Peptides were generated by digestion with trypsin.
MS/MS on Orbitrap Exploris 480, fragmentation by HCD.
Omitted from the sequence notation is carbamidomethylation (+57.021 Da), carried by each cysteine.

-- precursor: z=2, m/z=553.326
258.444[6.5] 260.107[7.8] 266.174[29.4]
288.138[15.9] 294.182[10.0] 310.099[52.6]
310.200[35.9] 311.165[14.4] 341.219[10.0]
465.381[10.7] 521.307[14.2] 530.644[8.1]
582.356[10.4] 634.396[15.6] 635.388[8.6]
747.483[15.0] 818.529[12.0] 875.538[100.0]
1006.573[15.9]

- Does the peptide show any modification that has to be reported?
  No reportable modification.

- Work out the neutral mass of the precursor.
  M = (m/z − 1.00728) × 2 = 1104.637 Da.

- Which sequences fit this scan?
  VMGAILNLFK
Conf.: 0.99

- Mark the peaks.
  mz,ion
875.538,y8
288.138,b3
1006.573,y9
634.396,y5
747.483,y6
521.307,y4
818.529,y7
341.219,internal ILN
294.182,y2
260.107,internal MGA

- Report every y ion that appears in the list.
  y2, y4, y5, y6, y7, y8 and y9.

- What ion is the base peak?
  For m/z 875.538, the assignment is y8: the last 8 residues (GAILNLFK), charge 1+.